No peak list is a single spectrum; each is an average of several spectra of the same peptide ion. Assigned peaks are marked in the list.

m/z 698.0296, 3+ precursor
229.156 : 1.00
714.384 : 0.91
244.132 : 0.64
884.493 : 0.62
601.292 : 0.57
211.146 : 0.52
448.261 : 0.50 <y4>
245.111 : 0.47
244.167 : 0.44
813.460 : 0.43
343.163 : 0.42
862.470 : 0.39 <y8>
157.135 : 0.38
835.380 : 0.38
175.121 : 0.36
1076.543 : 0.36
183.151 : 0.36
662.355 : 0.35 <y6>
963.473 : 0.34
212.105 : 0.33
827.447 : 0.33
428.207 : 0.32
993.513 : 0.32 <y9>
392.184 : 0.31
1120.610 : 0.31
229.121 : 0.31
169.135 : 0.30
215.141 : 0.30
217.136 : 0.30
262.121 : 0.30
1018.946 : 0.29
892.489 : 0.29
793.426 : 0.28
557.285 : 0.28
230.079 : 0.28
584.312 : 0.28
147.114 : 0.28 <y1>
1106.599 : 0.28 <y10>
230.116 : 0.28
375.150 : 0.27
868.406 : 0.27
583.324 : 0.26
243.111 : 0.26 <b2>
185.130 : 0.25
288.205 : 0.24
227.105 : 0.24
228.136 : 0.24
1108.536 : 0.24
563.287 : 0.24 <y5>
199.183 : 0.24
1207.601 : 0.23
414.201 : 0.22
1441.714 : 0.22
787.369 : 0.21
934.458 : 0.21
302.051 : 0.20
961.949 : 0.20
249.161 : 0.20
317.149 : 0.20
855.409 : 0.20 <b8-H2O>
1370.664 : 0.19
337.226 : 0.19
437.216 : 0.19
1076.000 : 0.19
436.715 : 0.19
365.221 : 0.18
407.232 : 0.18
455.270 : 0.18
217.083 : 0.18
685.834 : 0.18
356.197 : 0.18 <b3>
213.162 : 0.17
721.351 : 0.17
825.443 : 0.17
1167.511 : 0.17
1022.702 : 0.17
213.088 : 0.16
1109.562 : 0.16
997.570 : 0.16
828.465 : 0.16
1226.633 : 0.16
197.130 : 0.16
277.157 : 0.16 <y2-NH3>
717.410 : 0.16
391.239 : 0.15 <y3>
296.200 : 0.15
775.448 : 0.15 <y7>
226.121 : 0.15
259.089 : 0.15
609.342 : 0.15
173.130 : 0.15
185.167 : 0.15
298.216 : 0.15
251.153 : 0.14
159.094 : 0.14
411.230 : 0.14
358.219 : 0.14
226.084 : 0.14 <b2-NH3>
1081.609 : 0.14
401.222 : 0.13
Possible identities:
1. NQLTSNQSILMSLVDGPFK	0.90
PTMs: none
Theoretical neutral mass: 2091.0670 Da
Explained intensity: 13%
Backbone bonds with an ion: 11 of 18
Order not shown by the fragments: N1-Q2, T4-I9, P17-F18

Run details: The sample derives from Escherichia coli. Fragmentation used: HCD.